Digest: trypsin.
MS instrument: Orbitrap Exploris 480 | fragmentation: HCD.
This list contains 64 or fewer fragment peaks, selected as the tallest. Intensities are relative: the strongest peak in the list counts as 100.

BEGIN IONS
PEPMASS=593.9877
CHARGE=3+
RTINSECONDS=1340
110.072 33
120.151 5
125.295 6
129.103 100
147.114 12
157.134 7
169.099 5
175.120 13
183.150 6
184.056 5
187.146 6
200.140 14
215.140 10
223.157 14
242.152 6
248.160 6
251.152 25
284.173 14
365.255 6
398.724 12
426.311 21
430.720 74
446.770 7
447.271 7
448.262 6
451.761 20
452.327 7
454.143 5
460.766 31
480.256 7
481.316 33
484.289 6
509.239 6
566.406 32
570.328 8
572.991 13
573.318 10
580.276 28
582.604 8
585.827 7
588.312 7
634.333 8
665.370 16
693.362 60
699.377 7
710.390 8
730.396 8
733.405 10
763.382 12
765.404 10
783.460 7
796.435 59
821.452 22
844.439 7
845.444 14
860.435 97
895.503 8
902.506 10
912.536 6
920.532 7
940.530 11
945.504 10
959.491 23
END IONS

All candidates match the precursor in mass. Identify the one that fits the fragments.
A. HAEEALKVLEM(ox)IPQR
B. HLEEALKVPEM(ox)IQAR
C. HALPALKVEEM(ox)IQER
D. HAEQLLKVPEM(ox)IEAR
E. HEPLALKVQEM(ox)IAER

HLEEALKVPEM(ox)IQAR (B). Matches among the b and y ions: 2 for A, 14 for B, 1 for C, 2 for D and 2 for E.

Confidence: 99%
Matched peaks: y1 +R = 175.12 | y5 = 634.33 | y6 +E = 763.38 | y7 +P = 860.44 | y7++ = 430.72 | y8++ +V = 480.26 | y13++ = 765.40 | b2 +HL = 251.15 | b4 +EE = 509.24 | b5 +A = 580.28 | b6 +L = 693.36 | b7 +K = 821.45 | b8 +V = 920.53 | b8++ = 460.77 | y7-CH4SO = 796.44 | y7-CH4SO++ = 398.72 | y8-CH4SO = 895.50 | y13-CH4SO++ = 733.41 | b8-H2O++ = 451.76 | a2 = 223.16 | a6 = 665.37 | parent-NH3+++ = 588.31 | int. IQ = 242.15 | immonium H = 110.07